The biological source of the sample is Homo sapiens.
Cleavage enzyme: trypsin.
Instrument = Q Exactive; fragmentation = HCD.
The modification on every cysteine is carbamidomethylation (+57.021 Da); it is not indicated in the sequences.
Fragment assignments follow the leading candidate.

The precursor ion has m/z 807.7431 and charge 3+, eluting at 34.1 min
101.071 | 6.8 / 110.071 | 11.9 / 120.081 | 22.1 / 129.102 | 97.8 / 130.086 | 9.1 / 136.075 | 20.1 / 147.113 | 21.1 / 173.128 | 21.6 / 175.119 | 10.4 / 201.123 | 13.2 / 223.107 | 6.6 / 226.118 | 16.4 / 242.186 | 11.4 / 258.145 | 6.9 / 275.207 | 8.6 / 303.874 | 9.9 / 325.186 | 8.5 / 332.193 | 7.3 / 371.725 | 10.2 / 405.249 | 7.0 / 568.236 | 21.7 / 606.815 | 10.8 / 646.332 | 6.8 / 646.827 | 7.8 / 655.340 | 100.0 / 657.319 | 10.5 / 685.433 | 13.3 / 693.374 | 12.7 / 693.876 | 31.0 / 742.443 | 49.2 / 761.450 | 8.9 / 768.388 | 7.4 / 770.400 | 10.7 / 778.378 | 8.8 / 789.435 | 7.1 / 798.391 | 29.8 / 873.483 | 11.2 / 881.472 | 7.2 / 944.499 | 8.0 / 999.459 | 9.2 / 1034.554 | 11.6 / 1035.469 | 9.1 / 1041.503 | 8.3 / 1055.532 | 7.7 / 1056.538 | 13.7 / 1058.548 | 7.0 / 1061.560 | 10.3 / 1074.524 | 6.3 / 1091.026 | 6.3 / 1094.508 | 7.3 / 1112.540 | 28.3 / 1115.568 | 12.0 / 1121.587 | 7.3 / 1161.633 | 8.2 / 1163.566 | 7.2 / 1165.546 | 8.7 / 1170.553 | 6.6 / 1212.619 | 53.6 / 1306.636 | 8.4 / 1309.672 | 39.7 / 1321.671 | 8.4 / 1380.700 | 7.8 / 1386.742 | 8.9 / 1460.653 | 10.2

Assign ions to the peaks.
- 147.113: y1 +K
- 275.207: y2 +K
- 742.443: y6
- 371.725: y6²⁺
- 944.499: y8 +SD
- 1058.548: y9 +N
- 1115.568: y10 +G
- 1212.619: y11 +P
- 606.815: y11²⁺
- 1309.672: y12 +P
- 655.340: y12²⁺
- 1380.700: y13 +A
- 242.186: b2 +IK
- 405.249: b3 +Y
- 768.388: b6 +YAE
- 881.472: b7 +L
- 1041.503: b8 +C
- 1112.540: b9 +A
- 1306.636: b11 +PP
- 129.102: y1-H2O
- 130.086: y1-NH3
- 646.332: y12-H2O²⁺
- 646.827: y12-NH3²⁺
- 568.236: int PPGNSD
- 101.071: imm. Q
- 136.075: imm. Y

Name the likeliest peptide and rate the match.
IKYYAELCAPPGNSDPEQLKK [0.99]

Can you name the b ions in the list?
b2, b3, b6, b7, b8, b9 and b11.